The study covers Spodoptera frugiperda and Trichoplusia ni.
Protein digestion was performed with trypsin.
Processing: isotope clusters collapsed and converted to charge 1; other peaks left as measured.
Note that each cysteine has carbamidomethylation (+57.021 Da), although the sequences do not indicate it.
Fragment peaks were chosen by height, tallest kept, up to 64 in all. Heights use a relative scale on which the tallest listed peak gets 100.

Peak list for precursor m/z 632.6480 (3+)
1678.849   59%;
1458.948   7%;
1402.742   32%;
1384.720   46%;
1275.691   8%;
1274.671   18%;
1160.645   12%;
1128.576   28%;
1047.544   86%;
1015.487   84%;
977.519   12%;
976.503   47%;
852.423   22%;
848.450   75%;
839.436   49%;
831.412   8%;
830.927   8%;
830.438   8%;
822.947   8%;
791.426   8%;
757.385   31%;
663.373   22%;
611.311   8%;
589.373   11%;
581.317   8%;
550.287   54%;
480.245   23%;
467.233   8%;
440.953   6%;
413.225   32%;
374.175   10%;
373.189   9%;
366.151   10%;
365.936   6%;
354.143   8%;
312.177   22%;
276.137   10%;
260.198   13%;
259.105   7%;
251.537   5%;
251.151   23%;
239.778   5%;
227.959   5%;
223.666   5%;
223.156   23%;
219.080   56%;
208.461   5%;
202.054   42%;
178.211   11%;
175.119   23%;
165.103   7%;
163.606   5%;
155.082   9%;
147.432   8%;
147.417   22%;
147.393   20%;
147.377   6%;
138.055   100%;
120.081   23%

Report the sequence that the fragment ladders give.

With a charge of 3+, the precursor at m/z 632.6480 amounts to 1894.922 Da as a neutral molecule.

y series from the C-terminal end, starting value H2O + H+ (19.018):
y1 175.119: +156.101 = R
y2 312.177: +137.058 = H
y3 413.225: +101.048 = T
y4 550.287: +137.062 = H
y5 663.373: +113.086 = L/I
y6 791.426: +128.053 = Q
y7 848.450: +57.024 = G
y8 976.503: +128.053 = Q
y9 1047.544: +71.041 = A
y10 1160.645: +113.101 = L/I
y11 1274.671: +114.026 = N
y12 1402.742: +128.071 = Q
Going from the last y ion to the whole peptide (MH+): 493.19 = a stretch that the mass alone does not identify

b series, read from the N-terminus, beginning at a proton (1.007):
b2 219.080: +218.073 = a mass that would fit A + M(+15.99), or M + S
b3 366.151: +147.071 = F

Given the precursor mass, the b ion at 366.151 and the y ion at 1402.742 break bonds that are 128.04 apart: Q

Putting the steps together: [218.073 Da]FQQNLAQGQLHTHR. This is not a full sequence. L stands for leucine or isoleucine, which have the same mass.

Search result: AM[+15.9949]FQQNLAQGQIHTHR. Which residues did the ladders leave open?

AM[+15.9949] weighs 218.073, for the gap of 218.073.
Total: 1894.922 Da calculated, 1894.922 Da from the precursor.

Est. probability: 99%
Fragment annotation:
- immonium F, 120.081
- b2-CH4SO, 155.082
- y1, 175.119
- b2, 219.080
- internal IH-CO, 223.156
- internal IH, 251.151
- internal FQ, 276.137
- y2, 312.177
- b3, 366.151
- y3, 413.225
- y8-NH3²⁺, 480.245
- y4, 550.287
- y5, 663.373
- y13-NH3²⁺, 757.385
- y6, 791.426
- y7-H2O, 830.438
- y14-NH3²⁺, 830.927
- y7-NH3, 831.412
- y14²⁺, 839.436
- y7, 848.450
- b15-H2O²⁺, 852.423
- y8, 976.503
- y9, 1047.544
- y10, 1160.645
- y11, 1274.671
- y12-H2O, 1384.720
- y12, 1402.742